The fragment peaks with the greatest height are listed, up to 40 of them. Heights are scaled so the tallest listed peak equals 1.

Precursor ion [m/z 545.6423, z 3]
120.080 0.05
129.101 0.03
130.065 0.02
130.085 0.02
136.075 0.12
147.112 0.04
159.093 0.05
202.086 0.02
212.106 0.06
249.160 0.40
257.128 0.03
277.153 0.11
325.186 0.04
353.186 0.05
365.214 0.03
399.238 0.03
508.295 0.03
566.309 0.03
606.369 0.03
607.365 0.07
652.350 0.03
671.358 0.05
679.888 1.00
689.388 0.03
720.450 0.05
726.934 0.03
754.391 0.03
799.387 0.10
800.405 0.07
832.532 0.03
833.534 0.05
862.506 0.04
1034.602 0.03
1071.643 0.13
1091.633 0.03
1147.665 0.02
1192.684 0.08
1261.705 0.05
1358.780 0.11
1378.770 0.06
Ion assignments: 147.112: y1 | 862.506: y7 | 1034.602: y9 | 1147.665: y10 | 1261.705: y11 | 1358.780: y12 | 679.888: y12 2+ | 277.153: b2 | 129.101: y1-H2O | 130.085: y1-NH3 | 249.160: a2 | 325.186: int(IPN) | 120.080: imm. F | 136.075: imm. Y
Call: YIPNLTAKPFELTK (0.45); else YIPNLTAKPFEITK (0.45)

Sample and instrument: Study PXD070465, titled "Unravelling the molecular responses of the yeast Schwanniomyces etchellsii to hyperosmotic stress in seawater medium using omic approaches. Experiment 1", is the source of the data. Sample conditions: organism: Schwanniomyces etchellsii; strain: CECT 11406; material: yeast cells. enzyme=trypsin. The instrument used was TripleTOF 6600+.